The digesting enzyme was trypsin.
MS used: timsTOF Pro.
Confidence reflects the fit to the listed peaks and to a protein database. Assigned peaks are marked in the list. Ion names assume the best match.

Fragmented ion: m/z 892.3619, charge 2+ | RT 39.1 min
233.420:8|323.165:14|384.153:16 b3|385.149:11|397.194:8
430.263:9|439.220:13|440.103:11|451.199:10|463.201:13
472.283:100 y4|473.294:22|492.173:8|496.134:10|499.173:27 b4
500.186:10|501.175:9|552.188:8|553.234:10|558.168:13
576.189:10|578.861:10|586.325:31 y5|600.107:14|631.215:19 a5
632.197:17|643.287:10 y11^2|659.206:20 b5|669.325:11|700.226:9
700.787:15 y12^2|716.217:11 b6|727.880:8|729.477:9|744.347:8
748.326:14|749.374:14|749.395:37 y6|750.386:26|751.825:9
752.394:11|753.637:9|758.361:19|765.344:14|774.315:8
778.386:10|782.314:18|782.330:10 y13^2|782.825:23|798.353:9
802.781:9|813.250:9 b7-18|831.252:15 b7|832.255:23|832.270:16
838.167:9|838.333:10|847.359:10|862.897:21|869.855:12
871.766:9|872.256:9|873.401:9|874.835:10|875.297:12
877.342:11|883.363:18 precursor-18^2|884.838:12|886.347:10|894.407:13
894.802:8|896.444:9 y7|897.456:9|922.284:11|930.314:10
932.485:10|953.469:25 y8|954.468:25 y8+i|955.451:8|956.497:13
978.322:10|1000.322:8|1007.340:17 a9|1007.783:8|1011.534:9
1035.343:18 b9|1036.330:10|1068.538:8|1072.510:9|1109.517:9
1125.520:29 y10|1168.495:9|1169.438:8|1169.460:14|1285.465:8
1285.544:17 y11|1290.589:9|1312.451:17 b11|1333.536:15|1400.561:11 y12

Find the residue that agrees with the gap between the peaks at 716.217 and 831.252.
The observed gap, 115.035, agrees with the residue mass of aspartate (D), 115.027.

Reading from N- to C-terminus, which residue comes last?
It is arginine (R).

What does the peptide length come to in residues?
Its length is 15 residues.

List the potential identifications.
{"GYYDC[Carbamidomethyl]GDGFYNPVTR": "confident"}

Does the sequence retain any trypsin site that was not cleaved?
Missed cleavages: none.